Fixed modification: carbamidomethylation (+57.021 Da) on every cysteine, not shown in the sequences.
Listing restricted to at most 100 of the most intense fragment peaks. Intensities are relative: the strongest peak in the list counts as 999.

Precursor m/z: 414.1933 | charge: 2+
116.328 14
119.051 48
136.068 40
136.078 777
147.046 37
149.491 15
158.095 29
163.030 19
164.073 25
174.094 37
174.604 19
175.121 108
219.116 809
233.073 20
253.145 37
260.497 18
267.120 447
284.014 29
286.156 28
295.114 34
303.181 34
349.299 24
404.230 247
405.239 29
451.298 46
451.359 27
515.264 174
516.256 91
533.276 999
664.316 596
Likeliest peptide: YMETQR, firm, 99%
Modified residues: none | Chemical formula: C34H54N10O12S | Monoisotopic mass: 826.3643 Da | Source protein: GTPase IMAP family member 2 (GIMAP2, Q9UG22) | Protein positions: 246-251 | Taxon: Homo sapiens | Measured neutral mass: 826.372 Da
Identified fragments: Y immonium at 136.078 | y1-NH3 at 158.095 | y1 at 175.121 | a2 at 267.120 | y2-NH3 at 286.156 | b2 at 295.114 | y2 at 303.181 | y3 at 404.230 | y4-H2O at 515.264 | y4 at 533.276 | y5 at 664.316

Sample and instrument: The sample comes from Homo sapiens. Cleavage enzyme: trypsin. Acquired with HCD fragmentation.